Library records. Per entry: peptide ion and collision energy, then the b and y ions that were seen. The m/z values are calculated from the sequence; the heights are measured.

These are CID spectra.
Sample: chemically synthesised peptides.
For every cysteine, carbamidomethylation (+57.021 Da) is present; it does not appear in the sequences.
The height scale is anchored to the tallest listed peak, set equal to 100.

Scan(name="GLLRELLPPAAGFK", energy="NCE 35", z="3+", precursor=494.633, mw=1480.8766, msms={341.716: (3, "b6^2"), 344.195: (100, "y7^2"), 398.258: (55, "b7^2"), 400.737: (1, "y8^2"), 440.298: (1, "b4"), 446.784: (13, "b8^2"), 590.330: (8, "y6"), 656.393: (3, "y12^2"), 682.425: (6, "b6"), 687.382: (42, "y7"), 795.509: (36, "b7"), 800.466: (1, "y8")})

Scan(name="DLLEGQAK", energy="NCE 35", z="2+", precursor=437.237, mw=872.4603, msms={147.113: (1, "y1"), 202.119: (3, "y4^2"), 218.150: (2, "y2"), 229.118: (46, "b2"), 323.182: (13, "y6^2"), 342.202: (26, "b3"), 379.724: (1, "y7^2"), 403.230: (29, "y4"), 471.245: (14, "b4"), 532.273: (61, "y5"), 645.357: (100, "y6"), 656.325: (2, "b6"), 727.362: (2, "b7")})

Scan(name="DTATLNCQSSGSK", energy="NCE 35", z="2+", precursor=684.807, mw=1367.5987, msms={234.145: (3, "y2"), 288.119: (2, "b3"), 291.166: (5, "y3"), 378.198: (12, "y4"), 389.167: (12, "b4"), 434.185: (2, "y8^2"), 465.230: (18, "y5"), 490.727: (3, "y9^2"), 502.251: (13, "b5"), 541.251: (25, "y10^2"), 576.769: (49, "y11^2"), 593.289: (12, "y6"), 616.294: (8, "b6"), 627.293: (7, "y12^2"), 753.320: (27, "y7"), 776.324: (6, "b7"), 867.362: (100, "y8"), 904.383: (7, "b8"), 980.447: (34, "y9"), 991.415: (6, "b9"), 1078.447: (5, "b10"), 1081.494: (26, "y10"), 1135.468: (2, "b11"), 1152.531: (5, "y11"), 1222.500: (7, "b12")})

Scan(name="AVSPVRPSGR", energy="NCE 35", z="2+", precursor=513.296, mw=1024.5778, msms={171.113: (16, "b2"), 175.119: (12, "y1"), 232.140: (3, "y2"), 258.145: (13, "b3"), 286.667: (5, "y5^2"), 319.172: (4, "y3"), 336.201: (9, "y6^2"), 384.727: (75, "y7^2"), 416.225: (100, "y4"), 426.240: (1, "b9^2"), 428.243: (93, "y8^2"), 454.266: (2, "b5"), 477.778: (11, "y9^2"), 572.326: (3, "y5"), 610.367: (43, "b6"), 671.395: (2, "y6"), 707.420: (2, "b7"), 768.448: (11, "y7"), 794.452: (3, "b8"), 851.473: (34, "b9"), 855.480: (12, "y8")})

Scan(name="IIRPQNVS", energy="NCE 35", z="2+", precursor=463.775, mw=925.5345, msms={205.118: (1, "y2"), 227.175: (2, "b2"), 361.719: (6, "b6^2"), 383.277: (8, "b3"), 411.253: (100, "b7^2"), 544.273: (7, "y5"), 608.388: (2, "b5"), 700.374: (5, "y6"), 722.431: (6, "b6"), 821.499: (2, "b7")})

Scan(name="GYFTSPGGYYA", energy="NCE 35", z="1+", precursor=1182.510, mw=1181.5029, msms={556.240: (1, "b5"), 627.277: (100, "y6"), 710.314: (3, "b7"), 714.309: (21, "y7"), 767.336: (4, "b8"), 815.357: (8, "y8"), 930.399: (33, "b9"), 962.425: (12, "y9"), 1093.463: (36, "b10")})